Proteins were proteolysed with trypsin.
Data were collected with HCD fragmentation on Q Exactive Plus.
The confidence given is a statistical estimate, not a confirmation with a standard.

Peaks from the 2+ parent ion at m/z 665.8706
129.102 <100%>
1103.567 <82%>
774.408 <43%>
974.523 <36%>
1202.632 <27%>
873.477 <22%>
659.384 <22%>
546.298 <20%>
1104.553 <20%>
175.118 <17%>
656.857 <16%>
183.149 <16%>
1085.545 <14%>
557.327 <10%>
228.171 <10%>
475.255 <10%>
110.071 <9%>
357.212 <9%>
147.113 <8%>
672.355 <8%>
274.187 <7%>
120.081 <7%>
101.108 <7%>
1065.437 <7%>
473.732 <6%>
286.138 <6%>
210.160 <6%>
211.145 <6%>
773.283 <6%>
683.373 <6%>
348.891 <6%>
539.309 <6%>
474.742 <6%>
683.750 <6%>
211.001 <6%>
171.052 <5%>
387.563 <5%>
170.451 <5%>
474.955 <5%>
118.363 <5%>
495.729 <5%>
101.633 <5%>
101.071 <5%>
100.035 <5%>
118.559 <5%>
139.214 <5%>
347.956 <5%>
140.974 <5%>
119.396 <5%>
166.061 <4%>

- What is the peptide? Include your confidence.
  KVETVDIASNVR [secure]

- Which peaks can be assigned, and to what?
  101.108 a1+ | 175.118 y1+ | 210.160 b2-H2O+ | 211.145 b2-NH3+ | 228.171 b2+ | 274.187 y2+ | 357.212 b3+ | 546.298 y5+ | 557.327 b5+ | 656.857 prec-H2O++ | 659.384 y6+ | 672.355 b6+ | 774.408 y7+ | 873.477 y8+ | 974.523 y9+ | 1085.545 y10-H2O+ | 1103.567 y10+ | 1202.632 y11+

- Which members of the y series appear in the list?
  y1, y2, y5, y6, y7, y8, y9, y10 and y11.

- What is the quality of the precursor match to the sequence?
  The theoretical value, m/z 665.8699, yields a relative error of +1.1 ppm.

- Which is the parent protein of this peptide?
  Phosphatidylinositol transfer protein N-terminal domain-containing protein (AXG93_4461s1500, A0A176WPZ6), residues 127 to 138 (shared; other genes: 1).

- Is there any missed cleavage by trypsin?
  The enzyme failed to cut after K1, giving a count of 1.